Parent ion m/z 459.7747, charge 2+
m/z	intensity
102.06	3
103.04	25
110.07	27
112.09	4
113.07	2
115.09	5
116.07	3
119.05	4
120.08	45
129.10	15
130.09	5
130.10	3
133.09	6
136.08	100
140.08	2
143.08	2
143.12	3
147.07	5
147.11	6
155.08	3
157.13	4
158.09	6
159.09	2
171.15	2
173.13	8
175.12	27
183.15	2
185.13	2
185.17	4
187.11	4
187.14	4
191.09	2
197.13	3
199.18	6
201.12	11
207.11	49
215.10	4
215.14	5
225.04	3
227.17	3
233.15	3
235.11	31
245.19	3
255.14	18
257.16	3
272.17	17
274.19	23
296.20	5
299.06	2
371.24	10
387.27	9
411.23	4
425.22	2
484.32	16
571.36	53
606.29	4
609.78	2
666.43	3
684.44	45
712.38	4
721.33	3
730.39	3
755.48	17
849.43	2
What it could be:
  YALSLVPR [near certain, 99%]
Mods: none | Elemental formula: C43H71N11O11 | Explained intensity: 60% | Cleavages seen: 7 of 7 | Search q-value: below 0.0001 | Source protein: ATP-dependent DNA helicase II subunit 2 (ku80, L0CQ20) | Protein positions: 191-198 | Observed mass: 917.535 Da | Order not fixed by the main ion series: none
Assigned peaks: y1+ 175.12; y2+ 272.17; y3+ 371.24; y4+ 484.32; y5+ 571.36; y6+ 684.44; y7+ 755.48; b2+ 235.11; y1-NH3+ 158.09; y2-NH3+ 255.14; y6-H2O+ 666.43; a2+ 207.11; AL-CO internal 157.13; LS-CO internal 173.13; AL internal 185.13; VP internal 197.13; LS internal 201.12; imm(R-NH3) 112.09; imm(Y) 136.08

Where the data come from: Organism(s): Drosophila melanogaster. The peptides result from digestion with trypsin. Acquisition: HCD on Q Exactive.